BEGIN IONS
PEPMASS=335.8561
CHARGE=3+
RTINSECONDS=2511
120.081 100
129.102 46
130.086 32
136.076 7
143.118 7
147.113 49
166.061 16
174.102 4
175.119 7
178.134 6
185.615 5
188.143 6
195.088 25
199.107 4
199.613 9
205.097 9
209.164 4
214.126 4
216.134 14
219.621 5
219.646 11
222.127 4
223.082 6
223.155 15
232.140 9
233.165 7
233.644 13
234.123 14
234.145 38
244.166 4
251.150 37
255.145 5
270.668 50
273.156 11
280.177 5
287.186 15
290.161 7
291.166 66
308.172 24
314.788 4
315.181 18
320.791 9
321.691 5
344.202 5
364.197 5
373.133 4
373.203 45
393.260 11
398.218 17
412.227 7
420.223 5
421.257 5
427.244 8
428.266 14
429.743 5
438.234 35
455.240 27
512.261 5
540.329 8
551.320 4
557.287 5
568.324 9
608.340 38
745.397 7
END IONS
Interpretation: FLHGLFGSK - high, 99%
PTMs: none | Chemical formula: C49H72N12O11 | Theoretical neutral mass: 1004.5444 Da | Explained intensity: 70% | Protein match: sn-1-specific diacylglycerol lipase ABHD11 (ABHD11, Q8NFV4) | Protein positions: 62-70 | Taxon: Homo sapiens | Observed mass: 1004.546 Da
Fragment annotation: 120.081 Imm-F | 129.102 y1-H2O | 130.086 y1-NH3 | 147.113 y1 | 195.088 internal HG | 199.613 b3^2 | 205.097 internal FG | 216.134 y2-H2O | 219.621 y4^2 | 223.155 internal LH-CO | 233.165 a2 | 234.145 y2 | 251.150 internal LH | 273.156 y3-H2O | 291.166 y3 | 308.172 internal LHG | 364.197 y7-H2O^2 | 373.203 y7^2 | 398.218 b3 | 420.223 y4-H2O | 421.257 internal LHGL | 427.244 a4 | 429.743 y8^2 | 438.234 y4 | 455.240 b4 | 540.329 a5 | 551.320 y5 | 568.324 b5 | 608.340 y6 | 745.397 y7

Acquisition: The biological source of the sample is Homo sapiens. Sample details: clinical group: histologically normal; time: adult; material: monocytes; extract: basic reversed-phase peptide fractionation; method: basic reversed-phase fractionation, LTQ Orbitrap Elite; fraction: 07. The spectra were recorded with HCD fragmentation.